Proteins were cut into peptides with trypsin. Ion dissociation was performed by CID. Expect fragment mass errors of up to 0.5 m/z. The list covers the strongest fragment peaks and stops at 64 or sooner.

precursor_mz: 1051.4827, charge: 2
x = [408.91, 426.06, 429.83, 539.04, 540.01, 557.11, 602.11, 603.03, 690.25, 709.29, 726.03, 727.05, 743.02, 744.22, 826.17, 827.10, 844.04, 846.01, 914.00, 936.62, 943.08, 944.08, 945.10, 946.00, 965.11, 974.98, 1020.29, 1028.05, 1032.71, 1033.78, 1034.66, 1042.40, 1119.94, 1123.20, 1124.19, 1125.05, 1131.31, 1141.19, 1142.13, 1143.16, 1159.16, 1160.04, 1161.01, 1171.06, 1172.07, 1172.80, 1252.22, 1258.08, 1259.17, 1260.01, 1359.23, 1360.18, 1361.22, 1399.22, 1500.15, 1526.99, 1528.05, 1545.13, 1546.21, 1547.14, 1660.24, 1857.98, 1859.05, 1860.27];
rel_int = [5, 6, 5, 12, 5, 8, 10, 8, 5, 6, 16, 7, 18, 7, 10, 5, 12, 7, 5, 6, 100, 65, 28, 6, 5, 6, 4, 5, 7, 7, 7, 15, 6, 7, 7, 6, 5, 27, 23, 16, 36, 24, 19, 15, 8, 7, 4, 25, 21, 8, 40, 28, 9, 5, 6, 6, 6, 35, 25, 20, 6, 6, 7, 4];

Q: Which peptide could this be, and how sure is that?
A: DNLTLWTSDLPDEGDDAPK
Estimated probability: 99%

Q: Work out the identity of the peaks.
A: b4-H2O+ (426.06), y4+ (429.83), b5-H2O+ (539.04), b5+ (557.11), y6+ (602.11), b6-NH3+ (726.03), b6-NH3+ iso1 (727.05), b6+ (743.02), b7-H2O+ (826.17), b7+ (844.04), y8+ (846.01), b8-NH3+ (914.00), y17++ (936.62), y9+ (943.08), y9+ iso1 (944.08), b9-H2O+ (1028.05), p-H2O++ (1042.40), a10+ (1131.31), b10-H2O+ (1141.19), b10-H2O+ iso1 (1142.13), b10+ (1159.16), b10+ iso1 (1160.04), y11+ (1171.06), y11+ iso1 (1172.07), y12+ (1258.08), y12+ iso1 (1259.17), y13+ (1359.23), y13+ iso1 (1360.18)

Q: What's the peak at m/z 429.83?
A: The peak at m/z 429.83 belongs to y4+, i.e. the last 4 residues (DAPK), charge 1+.